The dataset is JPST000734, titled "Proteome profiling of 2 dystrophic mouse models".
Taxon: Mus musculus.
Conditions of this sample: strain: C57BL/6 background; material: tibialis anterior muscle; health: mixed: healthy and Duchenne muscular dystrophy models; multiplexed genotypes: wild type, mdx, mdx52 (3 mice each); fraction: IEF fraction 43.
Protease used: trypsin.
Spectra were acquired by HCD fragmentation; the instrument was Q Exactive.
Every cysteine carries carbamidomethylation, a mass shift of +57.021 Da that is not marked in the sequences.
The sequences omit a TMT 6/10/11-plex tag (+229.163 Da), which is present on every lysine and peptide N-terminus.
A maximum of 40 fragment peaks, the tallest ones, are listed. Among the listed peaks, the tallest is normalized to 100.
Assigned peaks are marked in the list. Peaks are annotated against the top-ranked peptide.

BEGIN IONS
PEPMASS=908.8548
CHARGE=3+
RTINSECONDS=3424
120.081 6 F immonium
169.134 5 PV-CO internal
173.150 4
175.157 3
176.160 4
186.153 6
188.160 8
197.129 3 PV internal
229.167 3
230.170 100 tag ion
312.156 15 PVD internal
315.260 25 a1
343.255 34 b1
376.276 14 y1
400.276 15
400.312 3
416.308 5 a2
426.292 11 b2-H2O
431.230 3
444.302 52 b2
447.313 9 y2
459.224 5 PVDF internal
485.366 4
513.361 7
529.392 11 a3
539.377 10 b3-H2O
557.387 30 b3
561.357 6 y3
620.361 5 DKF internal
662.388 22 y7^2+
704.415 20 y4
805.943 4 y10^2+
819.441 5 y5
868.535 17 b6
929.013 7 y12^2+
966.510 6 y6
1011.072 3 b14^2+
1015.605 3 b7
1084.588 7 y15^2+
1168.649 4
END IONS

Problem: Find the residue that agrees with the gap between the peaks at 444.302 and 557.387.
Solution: They sit 113.085 apart, and that matches leucine or isoleucine (L/I) (residue mass 113.084).

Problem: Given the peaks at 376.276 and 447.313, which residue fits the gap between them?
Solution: Observed 71.037, residue mass 71.037, matched to alanine (A).

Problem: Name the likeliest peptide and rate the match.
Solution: ITLPVDFVTADKFDE[+14.0157]NAK (90%)

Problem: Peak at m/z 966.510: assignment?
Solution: m/z 966.510 is y6: the last 6 residues (FDENAK), charge 1+.

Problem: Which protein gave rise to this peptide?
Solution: Phosphoglycerate kinase 1 (Pgk1, P09411), residues 280 to 297.

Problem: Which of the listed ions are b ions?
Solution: b1, b2, b3, b6, b7 and b14.